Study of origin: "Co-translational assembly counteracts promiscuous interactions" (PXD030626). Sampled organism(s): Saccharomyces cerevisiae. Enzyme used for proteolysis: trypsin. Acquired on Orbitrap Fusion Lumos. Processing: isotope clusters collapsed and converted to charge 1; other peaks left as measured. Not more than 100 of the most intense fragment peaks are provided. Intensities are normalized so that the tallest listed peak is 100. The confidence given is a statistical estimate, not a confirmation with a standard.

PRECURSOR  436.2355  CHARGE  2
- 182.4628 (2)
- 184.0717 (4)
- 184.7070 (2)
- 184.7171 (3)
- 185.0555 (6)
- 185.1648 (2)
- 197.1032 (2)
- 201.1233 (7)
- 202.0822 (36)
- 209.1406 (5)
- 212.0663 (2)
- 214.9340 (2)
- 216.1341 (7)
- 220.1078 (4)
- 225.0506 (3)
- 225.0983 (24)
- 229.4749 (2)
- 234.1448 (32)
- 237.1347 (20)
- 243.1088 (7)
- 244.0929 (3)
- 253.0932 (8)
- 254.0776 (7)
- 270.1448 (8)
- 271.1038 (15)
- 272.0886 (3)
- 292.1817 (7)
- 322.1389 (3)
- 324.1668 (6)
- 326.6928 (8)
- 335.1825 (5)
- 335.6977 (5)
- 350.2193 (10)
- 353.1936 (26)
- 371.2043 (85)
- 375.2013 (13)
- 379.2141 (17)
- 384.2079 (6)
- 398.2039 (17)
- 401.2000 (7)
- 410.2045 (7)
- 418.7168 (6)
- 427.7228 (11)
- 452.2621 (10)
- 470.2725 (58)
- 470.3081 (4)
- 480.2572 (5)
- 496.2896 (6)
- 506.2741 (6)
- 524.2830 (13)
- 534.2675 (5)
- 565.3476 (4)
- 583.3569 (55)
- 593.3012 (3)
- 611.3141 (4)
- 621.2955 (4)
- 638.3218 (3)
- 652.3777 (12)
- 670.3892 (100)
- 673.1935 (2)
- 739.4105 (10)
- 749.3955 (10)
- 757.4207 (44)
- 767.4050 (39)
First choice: NSSLVHSK - 99%
Modified residues: none; Theoretical neutral mass: 870.4559 Da; Precursor error: +0.6 ppm; Intensity explained: 75%; Source protein: Methionine--tRNA ligase, cytoplasmic (MES1, P00958); Protein's organism: Saccharomyces cerevisiae; Measured neutral mass: 870.456 Da; Cleavage: one end was not made by the enzyme; Order not shown by the fragments: S7-K8
Interpreted peaks: 184.0717 -> b2-H2O, 185.0555 -> b2-NH3, 197.1032 -> HS-CO internal, 201.1233 -> SL internal, 202.0822 -> b2, 209.1406 -> VH-CO internal, 216.1341 -> y2-H2O, 225.0983 -> HS internal, 234.1448 -> y2, 237.1347 -> VH internal, 271.1038 -> b3-H2O, 272.0886 -> b3-NH3, 292.1817 -> y5 2+, 324.1668 -> VHS internal, 326.6928 -> y6-H2O 2+, 335.6977 -> y6 2+, 350.2193 -> LVH internal, 353.1936 -> y3-H2O, 371.2043 -> y3, 379.2141 -> y7 2+, 427.7228 -> p-NH3 2+, 452.2621 -> y4-H2O, 470.2725 -> y4, 565.3476 -> y5-H2O, 583.3569 -> y5, 621.2955 -> b6-NH3, 638.3218 -> b6, 652.3777 -> y6-H2O, 670.3892 -> y6, 739.4105 -> y7-H2O, 757.4207 -> y7